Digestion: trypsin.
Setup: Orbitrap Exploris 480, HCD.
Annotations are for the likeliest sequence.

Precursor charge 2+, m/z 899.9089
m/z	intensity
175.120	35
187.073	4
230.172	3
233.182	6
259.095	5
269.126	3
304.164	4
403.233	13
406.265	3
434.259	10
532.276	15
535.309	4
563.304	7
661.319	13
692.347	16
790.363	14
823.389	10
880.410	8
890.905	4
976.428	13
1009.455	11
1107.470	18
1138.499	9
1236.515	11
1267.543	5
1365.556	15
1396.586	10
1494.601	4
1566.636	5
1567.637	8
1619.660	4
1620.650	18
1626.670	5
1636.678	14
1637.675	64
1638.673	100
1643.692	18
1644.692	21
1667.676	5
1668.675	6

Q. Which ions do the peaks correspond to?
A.
ion	m/z
y1 +R	175.120
y2 +E	304.164
y3 +V	403.233
y4 +E	532.276
y5 +E	661.319
y6 +E	790.363
y8 +GE	976.428
y9 +M	1107.470
y10 +E	1236.515
y11 +E	1365.556
b1 +(+304.21)-E	434.259
b2 +E	563.304
b3 +E	692.347
b4 +M	823.389
b5 +G	880.410
b6 +E	1009.455
b7 +E	1138.499
b8 +E	1267.543
b9 +E	1396.586
a1	406.265
a2	535.309
precursor-H2O++	890.905
internal GE	187.073
internal EE	259.095

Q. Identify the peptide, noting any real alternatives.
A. (+304.21)-EEEMGEEEEVER (confident)

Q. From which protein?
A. Chromodomain-helicase-DNA-binding protein 4 (Chd4, Q6PDQ2), residues 1282 to 1293.

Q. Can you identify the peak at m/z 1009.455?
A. Peak at m/z 1009.455, assigned b6: the first 6 residues (EEEMGE), charge 1+.

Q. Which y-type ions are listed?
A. y1, y2, y3, y4, y5, y6, y8, y9, y10 and y11.